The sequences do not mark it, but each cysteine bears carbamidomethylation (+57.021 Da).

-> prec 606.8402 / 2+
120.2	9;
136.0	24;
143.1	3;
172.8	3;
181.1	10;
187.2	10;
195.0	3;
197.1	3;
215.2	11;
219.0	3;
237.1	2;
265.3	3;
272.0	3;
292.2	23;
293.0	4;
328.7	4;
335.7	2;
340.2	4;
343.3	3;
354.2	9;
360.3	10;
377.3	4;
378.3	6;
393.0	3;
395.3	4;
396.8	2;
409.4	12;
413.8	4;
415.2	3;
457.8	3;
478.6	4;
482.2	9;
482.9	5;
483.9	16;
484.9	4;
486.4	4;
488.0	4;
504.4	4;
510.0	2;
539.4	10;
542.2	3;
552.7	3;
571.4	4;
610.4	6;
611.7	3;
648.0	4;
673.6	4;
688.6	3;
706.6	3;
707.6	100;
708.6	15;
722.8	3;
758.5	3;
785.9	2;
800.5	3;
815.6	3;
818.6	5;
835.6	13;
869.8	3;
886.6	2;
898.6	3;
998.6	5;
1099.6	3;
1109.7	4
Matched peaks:
y4	482.2
y5 +G	539.4
y6 +A	610.4
y7 +P	707.6
y7^2	354.2
y8 +Q	835.6
y9 +Y	998.6
y10 +T	1099.6
b2 +LT	215.2
b3 +Y	378.3
y8-NH3	818.6
b3-H2O	360.3
a2	187.2
a8	800.5
imm. Y	136.0
y7 iso1	708.6
First choice: LTYQPAGPLPR (0.99)
Modifications: none
Molecular formula: C56H89N15O15
Theoretical neutral mass: 1211.6663 Da
Explained intensity: 54%
Residues whose order the peaks leave open: P8-R11

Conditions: Species of origin: Methylorubrum extorquens PA1. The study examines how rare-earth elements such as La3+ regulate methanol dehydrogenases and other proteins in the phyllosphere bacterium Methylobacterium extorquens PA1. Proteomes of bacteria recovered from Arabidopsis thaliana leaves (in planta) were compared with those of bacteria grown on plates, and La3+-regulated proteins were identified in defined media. Conditions of this sample: strain: PA1; material: bacterial cells. Cleaved with trypsin. Acquisition: HCD on Orbitrap Fusion. Fragment masses are of low resolution, good to about 0.5 m/z.